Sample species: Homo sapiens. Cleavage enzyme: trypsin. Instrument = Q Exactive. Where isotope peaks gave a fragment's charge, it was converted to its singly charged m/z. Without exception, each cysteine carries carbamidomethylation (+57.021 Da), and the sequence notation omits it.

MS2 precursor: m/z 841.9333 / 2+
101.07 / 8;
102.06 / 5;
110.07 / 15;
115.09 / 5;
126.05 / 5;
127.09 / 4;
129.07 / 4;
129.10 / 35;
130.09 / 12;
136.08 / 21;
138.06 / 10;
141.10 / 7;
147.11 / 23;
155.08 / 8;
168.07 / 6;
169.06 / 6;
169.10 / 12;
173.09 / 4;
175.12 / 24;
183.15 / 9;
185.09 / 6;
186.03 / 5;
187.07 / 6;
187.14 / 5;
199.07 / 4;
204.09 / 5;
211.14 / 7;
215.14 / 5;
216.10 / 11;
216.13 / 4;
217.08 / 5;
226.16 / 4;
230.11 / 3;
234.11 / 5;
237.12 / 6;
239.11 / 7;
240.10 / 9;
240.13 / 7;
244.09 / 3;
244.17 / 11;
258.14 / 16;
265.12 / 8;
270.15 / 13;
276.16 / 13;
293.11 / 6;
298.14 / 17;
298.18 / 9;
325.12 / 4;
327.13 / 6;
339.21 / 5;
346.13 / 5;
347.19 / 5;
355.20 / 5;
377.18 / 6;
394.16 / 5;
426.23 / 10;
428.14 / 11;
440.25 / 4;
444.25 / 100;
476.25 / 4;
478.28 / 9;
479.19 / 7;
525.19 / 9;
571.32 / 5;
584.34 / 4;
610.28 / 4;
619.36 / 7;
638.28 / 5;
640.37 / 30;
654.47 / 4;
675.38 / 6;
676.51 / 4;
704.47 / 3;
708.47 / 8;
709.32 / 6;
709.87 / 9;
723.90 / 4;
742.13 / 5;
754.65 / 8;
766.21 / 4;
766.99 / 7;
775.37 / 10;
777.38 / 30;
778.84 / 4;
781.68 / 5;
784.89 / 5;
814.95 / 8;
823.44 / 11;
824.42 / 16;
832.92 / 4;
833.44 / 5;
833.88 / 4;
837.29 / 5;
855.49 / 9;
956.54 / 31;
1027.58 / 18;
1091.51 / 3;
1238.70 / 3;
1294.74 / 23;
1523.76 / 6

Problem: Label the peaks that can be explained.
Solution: 147.11 (y1 +K); 276.16 (y2 +E); 347.19 (y3 +A); 444.25 (y4 +P); 640.37 (y6 +PV); 855.49 (y8 +SK); 956.54 (y9 +T); 1027.58 (y10 +A); 619.36 (y12 2+ +PL); 1294.74 (y13 +G); 187.07 (b2 +EG); 129.10 (y1-H2O); 130.09 (y1-NH3); 258.14 (y2-H2O); 426.23 (y4-H2O); 169.06 (b2-H2O); 428.14 (b5-H2O); 525.19 (b6-H2O); 638.28 (b7-H2O); 709.32 (b8-H2O); 102.06 (a1); 832.92 (prec-H2O 2+); 298.14 (PAE internal); 339.21 (GPLA internal)

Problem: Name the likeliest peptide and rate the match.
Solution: EGSDGPLATSKPVPAEK
Confidence: 99%

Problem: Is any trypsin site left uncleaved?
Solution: It has none.

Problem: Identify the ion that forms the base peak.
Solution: Peak at m/z 444.25, assigned y4: the last 4 residues (PAEK), charge 1+.

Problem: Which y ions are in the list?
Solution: y1, y2, y3, y4, y6, y8, y9, y10, y12 and y13.